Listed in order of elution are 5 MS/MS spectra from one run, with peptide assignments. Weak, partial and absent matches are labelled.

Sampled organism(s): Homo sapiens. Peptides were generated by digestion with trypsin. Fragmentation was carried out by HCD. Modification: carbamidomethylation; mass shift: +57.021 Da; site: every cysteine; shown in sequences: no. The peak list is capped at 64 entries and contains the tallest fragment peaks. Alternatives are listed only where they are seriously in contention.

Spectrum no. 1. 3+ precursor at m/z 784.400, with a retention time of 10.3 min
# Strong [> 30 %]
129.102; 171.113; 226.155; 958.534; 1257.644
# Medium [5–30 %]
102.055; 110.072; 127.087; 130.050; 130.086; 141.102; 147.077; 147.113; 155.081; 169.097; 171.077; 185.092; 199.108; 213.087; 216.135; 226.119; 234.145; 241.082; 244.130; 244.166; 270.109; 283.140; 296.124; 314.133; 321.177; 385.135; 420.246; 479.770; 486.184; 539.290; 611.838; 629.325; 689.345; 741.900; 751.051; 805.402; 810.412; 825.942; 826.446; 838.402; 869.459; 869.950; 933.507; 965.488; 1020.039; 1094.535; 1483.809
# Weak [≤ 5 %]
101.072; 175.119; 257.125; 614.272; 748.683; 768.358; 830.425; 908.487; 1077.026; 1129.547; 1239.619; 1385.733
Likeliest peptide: TPDGN[Deamidated]KSPAPKPSDLRPGDVSSK, probability 0.99
Explained intensity: 76% | Organism: Homo sapiens | Stretches of unproven order: T1-P2, G4-N5, P8-A9, P12-D14, L15-R16, P17-D19
Marked peaks:
129.102 y1-H2O
226.155 internal PK
1257.644 y12
958.534 y9
171.113 a2
629.325 y12++
479.770 y9++
869.459 y17++
213.087 internal PD
741.900 y14++
420.246 y4
385.135 internal PDGN[Deamidated]
199.108 b2
486.184 b5
147.113 y1
234.145 y2
826.446 y16++ iso1
270.109 internal PDG
825.942 y16++
130.086 y1-NH3
296.124 b3-H2O
141.102 internal PA-CO
185.092 internal SP
689.345 y7
933.507 y18++
155.081 internal PG
169.097 internal PA
244.130 internal N[Deamidated]K
314.133 b3
321.177 y3
216.135 y2-H2O
1094.535 b11
127.087 internal PG-CO
1385.733 y13
1239.619 y12-H2O
614.272 b6

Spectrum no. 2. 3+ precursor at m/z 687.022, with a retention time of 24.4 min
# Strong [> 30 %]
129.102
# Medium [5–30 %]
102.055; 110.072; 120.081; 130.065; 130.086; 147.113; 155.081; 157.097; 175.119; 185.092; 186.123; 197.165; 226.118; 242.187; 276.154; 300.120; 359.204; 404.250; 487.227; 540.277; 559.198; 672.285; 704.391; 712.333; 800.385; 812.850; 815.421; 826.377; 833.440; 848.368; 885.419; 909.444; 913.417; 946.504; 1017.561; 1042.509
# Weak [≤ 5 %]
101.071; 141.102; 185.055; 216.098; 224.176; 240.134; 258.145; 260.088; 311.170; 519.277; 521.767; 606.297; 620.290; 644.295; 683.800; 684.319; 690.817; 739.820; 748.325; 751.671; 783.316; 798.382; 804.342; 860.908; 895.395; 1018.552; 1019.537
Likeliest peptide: KLPSDSGDLEALEGKDKEK, probability 0.99
Explained intensity: 53% | Organism: Homo sapiens | Stretches of unproven order: K1-L2, S4-D8, L9-E10, G14-K15
Marked peaks:
129.102 y1-H2O
130.086 y1-NH3
147.113 y1
704.391 y6
559.198 internal PSDSGD
1017.561 y9
833.440 y7
300.120 internal PSD
1042.509 b10
909.444 y17++
815.421 y7-H2O
276.154 y2
404.250 y3
242.187 b2
946.504 y8
102.055 imm E
800.385 b8
519.277 y4
260.088 internal DSG
258.145 y2-H2O
224.176 b2-H2O
860.908 y16++

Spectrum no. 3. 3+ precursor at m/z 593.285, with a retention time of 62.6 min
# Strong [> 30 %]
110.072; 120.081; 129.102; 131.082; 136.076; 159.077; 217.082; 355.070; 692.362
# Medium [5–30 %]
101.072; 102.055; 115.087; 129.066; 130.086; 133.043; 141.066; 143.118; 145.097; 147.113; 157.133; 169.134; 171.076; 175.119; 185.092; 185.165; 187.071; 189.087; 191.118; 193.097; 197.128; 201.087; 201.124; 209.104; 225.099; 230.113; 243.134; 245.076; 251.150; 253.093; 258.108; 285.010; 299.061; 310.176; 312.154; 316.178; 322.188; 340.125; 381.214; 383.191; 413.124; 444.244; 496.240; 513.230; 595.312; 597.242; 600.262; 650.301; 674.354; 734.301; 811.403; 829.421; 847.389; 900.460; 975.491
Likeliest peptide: SAADAEGYLAHPVN[Deamidated]AYK, probability 0.99
Explained intensity: 57% | Organism: Homo sapiens | Stretches of unproven order: S1-A2, D4-L9
Marked peaks:
131.082 a2
110.072 imm H
159.077 b2
136.076 imm Y
692.362 y6
129.102 y1-H2O
147.113 y1
496.240 y4
187.071 internal AD
130.086 y1-NH3
381.214 y3
310.176 y2
258.108 internal AAD
141.066 b2-H2O
197.128 internal PV
322.188 internal LAH
102.055 imm E
209.104 internal AH
230.113 b3
201.087 internal AE
169.134 internal PV-CO
900.460 y8
829.421 y7
312.154 internal PVN[Deamidated]
595.312 y5
383.191 internal PVN[Deamidated]A

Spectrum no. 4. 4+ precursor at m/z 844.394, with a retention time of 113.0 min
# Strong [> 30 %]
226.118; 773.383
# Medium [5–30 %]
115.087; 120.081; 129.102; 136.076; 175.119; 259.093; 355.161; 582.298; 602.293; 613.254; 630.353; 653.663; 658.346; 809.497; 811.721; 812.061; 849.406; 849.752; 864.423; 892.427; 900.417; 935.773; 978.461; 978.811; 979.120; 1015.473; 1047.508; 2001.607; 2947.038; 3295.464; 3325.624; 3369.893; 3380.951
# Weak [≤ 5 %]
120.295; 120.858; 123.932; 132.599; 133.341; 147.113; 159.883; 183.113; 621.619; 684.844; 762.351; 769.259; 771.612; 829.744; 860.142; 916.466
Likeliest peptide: ESPQEEEIDPFDVDSGREFGNPNRPVASTR, probability 0.90
Explained intensity: 55% | Organism: Homo sapiens | Stretches of unproven order: E1-Q4, P10-D12, V13-D14, S15-E18, F19-R24, P25-T29
Marked peaks:
773.383 y21+++
226.118 internal PQ
653.663 y18+++
355.161 internal PQE
582.298 y16+++
812.061 y22+++ iso1
864.423 y16-NH3++
978.461 y26+++
811.721 y22+++
175.119 y1
892.427 y24+++
630.353 y6
120.081 imm F
658.346 y12++
259.093 internal EE
849.406 y23+++

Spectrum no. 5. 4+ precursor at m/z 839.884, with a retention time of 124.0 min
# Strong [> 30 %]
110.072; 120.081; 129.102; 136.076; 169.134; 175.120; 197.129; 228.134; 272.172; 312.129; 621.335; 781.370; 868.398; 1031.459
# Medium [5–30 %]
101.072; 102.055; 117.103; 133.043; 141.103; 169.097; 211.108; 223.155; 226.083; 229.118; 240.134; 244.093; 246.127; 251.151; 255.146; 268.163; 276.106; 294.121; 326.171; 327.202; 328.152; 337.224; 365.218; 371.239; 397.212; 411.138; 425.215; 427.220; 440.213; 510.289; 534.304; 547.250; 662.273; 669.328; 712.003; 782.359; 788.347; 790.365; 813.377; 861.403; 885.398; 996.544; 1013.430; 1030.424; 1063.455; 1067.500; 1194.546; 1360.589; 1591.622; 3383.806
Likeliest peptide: VQVQDNEGCPVEALVKDN[Deamidated]GNGTYSCSYVPR, probability 0.75; alternatively VQVQDNEGCPVEALVKDNGN[Deamidated]GTYSCSYVPR, probability 0.15
Organism: Homo sapiens
Marked peaks (top candidate):
228.134 b2
136.076 imm Y
272.172 y2
868.398 y7
169.134 internal PV-CO
621.335 y5
781.370 y6
175.120 y1
1031.459 y8
197.129 internal PV
371.239 y3
133.043 imm C(cam)
326.171 internal PVE
211.108 b2-NH3
327.202 b3
244.093 internal QD
510.289 internal PVEAL
534.304 y4
255.146 y2-NH3
102.055 imm E
1360.589 y12
813.377 b7
1030.424 b9
101.072 imm Q
229.118 internal VE
Probable co-eluting peptide: SSHLPTEVIEKPPAVPVSFEFSDAKDENER [z=4] - b3 312.129, b4 425.215, y4 547.250, y5 662.273, y6 790.365, y7 861.403